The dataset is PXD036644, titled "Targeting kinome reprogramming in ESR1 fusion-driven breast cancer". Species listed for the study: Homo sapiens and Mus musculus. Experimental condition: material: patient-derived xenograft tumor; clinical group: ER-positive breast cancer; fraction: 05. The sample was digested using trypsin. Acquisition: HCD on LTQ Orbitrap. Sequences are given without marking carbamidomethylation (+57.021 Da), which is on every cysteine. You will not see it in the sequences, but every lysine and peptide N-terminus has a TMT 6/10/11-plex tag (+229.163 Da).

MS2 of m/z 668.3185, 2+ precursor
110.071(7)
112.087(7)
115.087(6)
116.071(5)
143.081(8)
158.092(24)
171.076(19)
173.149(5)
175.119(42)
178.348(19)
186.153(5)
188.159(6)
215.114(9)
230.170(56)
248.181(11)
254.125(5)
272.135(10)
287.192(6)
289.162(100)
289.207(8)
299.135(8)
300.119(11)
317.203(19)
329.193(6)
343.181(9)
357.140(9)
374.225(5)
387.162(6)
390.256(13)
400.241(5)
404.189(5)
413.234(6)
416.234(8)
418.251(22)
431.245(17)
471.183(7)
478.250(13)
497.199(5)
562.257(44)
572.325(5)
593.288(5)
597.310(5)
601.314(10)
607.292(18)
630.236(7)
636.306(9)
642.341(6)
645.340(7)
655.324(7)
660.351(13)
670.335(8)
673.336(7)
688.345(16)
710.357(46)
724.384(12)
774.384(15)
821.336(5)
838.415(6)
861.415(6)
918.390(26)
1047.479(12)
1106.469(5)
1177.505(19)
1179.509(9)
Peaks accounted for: y1 +R = 175.119, y3 +GG = 289.162, y4 +D = 404.189, y6 +SA = 562.257, y9 +GSN(deam) = 821.336, y10 +P = 918.390, b1 +S = 317.203, b2 +T = 418.251, b4 +PG = 572.325, b6 +SN(deam) = 774.384, b7 +S = 861.415, b9 +AD = 1047.479, y1-NH3 = 158.092, y2-NH3 = 215.114, y3-NH3 = 272.135, y4-NH3 = 387.162, b2-H2O = 400.241, a1 = 289.207, a2 = 390.256, PGSN(deam) internal = 357.140, immonium R-NH3 = 112.087, whole tag = 230.170
Proposed peptides:
1. STPGSN(deam)SADGGR - confident, 98%
Formula: C49[13C]4H87N16[15N]O23
Error: -3.1 ppm
Intensity explained: 52%
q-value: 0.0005
Taxon: Homo sapiens
Precursor neutral mass: 1334.622 Da